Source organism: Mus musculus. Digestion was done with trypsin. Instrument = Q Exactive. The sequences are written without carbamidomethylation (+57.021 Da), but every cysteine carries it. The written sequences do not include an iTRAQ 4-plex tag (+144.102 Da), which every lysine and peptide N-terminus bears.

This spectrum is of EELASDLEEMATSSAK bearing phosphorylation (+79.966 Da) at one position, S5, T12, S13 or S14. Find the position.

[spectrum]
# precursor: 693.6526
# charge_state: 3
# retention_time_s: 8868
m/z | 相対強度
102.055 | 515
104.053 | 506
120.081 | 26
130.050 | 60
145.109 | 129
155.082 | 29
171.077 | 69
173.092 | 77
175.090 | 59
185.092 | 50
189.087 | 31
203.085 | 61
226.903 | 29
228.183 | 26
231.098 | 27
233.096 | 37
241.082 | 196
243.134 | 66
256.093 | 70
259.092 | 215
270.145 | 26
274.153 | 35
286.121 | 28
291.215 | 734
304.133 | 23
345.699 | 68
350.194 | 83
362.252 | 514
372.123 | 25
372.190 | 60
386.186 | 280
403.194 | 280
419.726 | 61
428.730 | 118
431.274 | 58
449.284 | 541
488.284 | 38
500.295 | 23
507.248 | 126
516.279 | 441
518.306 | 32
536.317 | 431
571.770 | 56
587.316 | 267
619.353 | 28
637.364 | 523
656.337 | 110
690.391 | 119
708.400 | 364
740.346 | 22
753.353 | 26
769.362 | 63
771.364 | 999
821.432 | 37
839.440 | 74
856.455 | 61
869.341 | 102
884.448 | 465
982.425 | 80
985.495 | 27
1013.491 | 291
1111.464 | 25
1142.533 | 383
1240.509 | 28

A modification at S5 accounts for y5 at 637.364, y6 at 708.400 and b6 at 869.341, whereas one at T12 does not. There is a fit between y4 at 536.317, y5 at 637.364 and y6 at 708.400 and S5, and none between y4 at 536.317, y5 at 637.364 and y6 at 708.400 and S13. y3 at 449.284, y4 at 536.317 and y5 at 637.364 can be matched with the modification on S5, but not with it on S14. The position is S5, as in EELAS(ph)DLEEMATSSAK.

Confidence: confident, 99%
Fragment ions: b6-H3PO4 771.36, y1 291.22, y3 449.28, y5 637.36, imm. E 102.06, y2 362.25, imm. M 104.05, b7-H3PO4 884.45, b3 516.28, y4 536.32, b9-H3PO4 1142.53, y6 708.40, b8-H3PO4 1013.49, b2 403.19, b4 587.32, internal EE 259.09, internal EE-H2O 241.08, cleaved tag 145.11, y6-H2O 690.39, b5-H3PO4 656.34, b6 869.34, b7 982.43, internal AT 173.09, y7 839.44, internal TS-H2O 171.08, y6-H2O^2+ 345.70, internal EL 243.13, internal MA 203.09, internal MA-CO 175.09, y3-H2O 431.27, a3 488.28, y7-H2O 821.43, b1 274.15, y4-H2O 518.31, internal TS 189.09, internal AT-H2O 155.08, y5-H2O 619.35, b9 1240.51, internal MAT-H2O 286.12, internal EE-CO 231.10, b8 1111.46, internal MAT 304.13